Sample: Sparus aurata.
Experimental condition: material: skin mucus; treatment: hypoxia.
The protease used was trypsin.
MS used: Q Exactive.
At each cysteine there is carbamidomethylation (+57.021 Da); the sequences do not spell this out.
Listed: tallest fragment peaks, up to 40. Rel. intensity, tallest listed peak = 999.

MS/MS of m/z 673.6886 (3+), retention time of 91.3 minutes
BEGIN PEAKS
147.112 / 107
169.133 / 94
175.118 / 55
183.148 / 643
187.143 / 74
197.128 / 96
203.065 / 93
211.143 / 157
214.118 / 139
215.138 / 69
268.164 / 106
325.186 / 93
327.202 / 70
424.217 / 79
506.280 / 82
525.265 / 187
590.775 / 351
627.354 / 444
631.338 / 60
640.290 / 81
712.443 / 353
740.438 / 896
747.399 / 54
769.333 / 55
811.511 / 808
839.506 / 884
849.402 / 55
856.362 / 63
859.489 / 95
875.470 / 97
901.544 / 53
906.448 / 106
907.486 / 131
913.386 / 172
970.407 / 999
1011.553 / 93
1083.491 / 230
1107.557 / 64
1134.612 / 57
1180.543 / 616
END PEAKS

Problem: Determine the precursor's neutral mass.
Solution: The calculation (m/z − 1.00728) × 3 returns 2018.044 Da.

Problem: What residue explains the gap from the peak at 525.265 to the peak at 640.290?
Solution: Gap 115.025: aspartate (D), residue mass 115.027.

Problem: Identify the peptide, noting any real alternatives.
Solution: RVLSGGGLVPIGGSEDTGGYK
Assignment confidence: firm

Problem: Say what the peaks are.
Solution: 147.112 is y1; 169.133 is internal VP-CO; 183.148 is internal PI-CO; 197.128 is internal VP; 211.143 is internal PI; 268.164 is internal PIG; 325.186 is internal PIGG; 327.202 is internal GGLV; 424.217 is y4; 525.265 is y5; 590.775 is y12^2; 627.354 is b7; 640.290 is y6; 712.443 is a8; 740.438 is b8; 769.333 is y7; 811.511 is a9; 839.506 is b9; 856.362 is y8; 913.386 is y9; 970.407 is y10; 1083.491 is y11; 1180.543 is y12